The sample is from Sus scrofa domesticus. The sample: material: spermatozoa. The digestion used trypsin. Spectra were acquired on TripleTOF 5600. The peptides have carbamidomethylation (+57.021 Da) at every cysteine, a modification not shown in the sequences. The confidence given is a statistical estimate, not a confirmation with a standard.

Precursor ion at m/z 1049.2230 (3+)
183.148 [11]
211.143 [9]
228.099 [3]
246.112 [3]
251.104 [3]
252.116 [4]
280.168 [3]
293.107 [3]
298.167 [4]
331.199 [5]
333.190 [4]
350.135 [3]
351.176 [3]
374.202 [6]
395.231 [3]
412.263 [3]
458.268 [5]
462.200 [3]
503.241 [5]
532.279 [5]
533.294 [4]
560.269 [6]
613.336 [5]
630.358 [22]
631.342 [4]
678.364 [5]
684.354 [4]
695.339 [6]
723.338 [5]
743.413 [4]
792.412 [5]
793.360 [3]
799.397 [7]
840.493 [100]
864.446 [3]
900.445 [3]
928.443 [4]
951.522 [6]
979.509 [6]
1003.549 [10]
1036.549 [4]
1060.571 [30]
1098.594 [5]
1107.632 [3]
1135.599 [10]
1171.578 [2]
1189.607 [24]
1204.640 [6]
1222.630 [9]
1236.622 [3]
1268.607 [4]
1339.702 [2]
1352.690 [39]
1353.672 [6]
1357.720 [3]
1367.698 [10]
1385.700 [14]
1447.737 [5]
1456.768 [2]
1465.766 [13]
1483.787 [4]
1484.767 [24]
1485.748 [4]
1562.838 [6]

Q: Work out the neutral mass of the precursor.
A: 3144.647 Da, the result of (m/z minus 1.00728) times 3.

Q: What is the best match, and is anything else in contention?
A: TSGLVVEVGHGVSYVVPIYEGYPLPSITGR (confident)

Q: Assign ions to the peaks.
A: y3 (333.19) | y5 (533.29) | y6 (630.36) | y8 (840.49) | y9 (1003.55) | y10 (1060.57) | y11 (1189.61) | y12 (1352.69) | y13 (1465.77) | y14 (1562.84) | b3 (246.11) | b5 (458.27) | b10 (979.51) | b11 (1036.55) | b12 (1135.60) | b13 (1222.63) | b14 (1385.70) | b15 (1484.77) | b16^2+ (792.41) | y6-17 (613.34) | y13-18 (1447.74) | b3-18 (228.10) | b13-18 (1204.64) | b14-18 (1367.70) | b14-18^2+ (684.35) | a10 (951.52) | a15 (1456.77) | internal-PI-28 (183.15) | internal-PI (211.14) | internal-SY (251.10) | internal-YEG (350.14) | internal-VGHG (351.18) | internal-PIYEG (560.27)

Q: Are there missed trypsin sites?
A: Zero.

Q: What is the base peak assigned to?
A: The signal at m/z 840.493 corresponds to y8, namely the last 8 residues (PLPSITGR), charge 1+.

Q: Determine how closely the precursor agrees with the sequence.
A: The theoretical value, m/z 1049.2238, yields a relative error of -0.8 ppm.

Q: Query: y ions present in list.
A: y3, y5, y6, y8, y9, y10, y11, y12, y13 and y14.